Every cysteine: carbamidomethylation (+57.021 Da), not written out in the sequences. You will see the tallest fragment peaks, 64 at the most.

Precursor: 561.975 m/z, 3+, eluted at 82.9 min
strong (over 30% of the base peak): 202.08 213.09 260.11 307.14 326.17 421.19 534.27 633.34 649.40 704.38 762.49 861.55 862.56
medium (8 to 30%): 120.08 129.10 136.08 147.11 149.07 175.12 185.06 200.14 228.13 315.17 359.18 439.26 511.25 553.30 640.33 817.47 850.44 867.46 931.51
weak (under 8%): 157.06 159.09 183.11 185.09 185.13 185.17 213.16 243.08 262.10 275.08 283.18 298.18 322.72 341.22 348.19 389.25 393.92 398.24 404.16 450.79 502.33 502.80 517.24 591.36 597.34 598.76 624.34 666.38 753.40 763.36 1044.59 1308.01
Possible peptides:
1) SNLPDILNIAVINCK (99%)
Modifications: only the fixed ones | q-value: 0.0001 | Protein match: Uncharacterized protein (PF3D7_1459400, Q8IKN7) | Protein positions: 124-138 | Neutral mass: 1682.903 Da | Residues the ladder does not order: S1-N2, P4-I6
Fragment annotation: 129.10 [y1-H2O], 147.11 [y1], 185.06 [b2-NH3], 185.09 [int(PD-CO)], 185.13 [int(IA)], 185.17 [int(VI-CO)], 200.14 [int(NL-CO)], 202.08 [b2], 213.09 [int(PD)], 213.16 [int(VI)], 228.13 [int(NL)], 275.08 [int(NC)], 307.14 [y2], 315.17 [b3], 326.17 [int(LPD)], 341.22 [int(ILN)], 398.24 [int(NIAV)], 404.16 [y3-NH3], 421.19 [y3], 439.26 [int(LPDI)], 517.24 [y4-NH3], 534.27 [y4], 553.30 [int(PDILN)], 633.34 [y5], 640.33 [b6], 666.38 [int(PDILNI)], 704.38 [y6], 817.47 [y7], 850.44 [b8-NH3], 867.46 [b8], 931.51 [y8], 1044.59 [y9]
Looks chimeric with: MQVLFITLR (2+, m/z 560.83): 175.12 [y1], 260.11 [b2], 359.18 [b3], 389.25 [y3], 502.33 [y4], 649.40 [y5], 762.49 [y6], 861.55 [y7]

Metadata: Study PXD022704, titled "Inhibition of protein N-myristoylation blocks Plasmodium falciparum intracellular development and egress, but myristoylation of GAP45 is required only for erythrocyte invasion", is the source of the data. Sample origin: Plasmodium falciparum 3D7. Recorded for this sample: strain: 3D7; material: schizont-stage parasites (saponin-lysed infected erythrocytes); treatment: vehicle (DMSO); time: 11 hours labelling, 34 to 45 hours post-invasion; medium: RPMI 1640 with Albumax II; extract: YnMyr-labelled proteins, neutravidin enriched. The protease used was trypsin. Instrument = Q Exactive.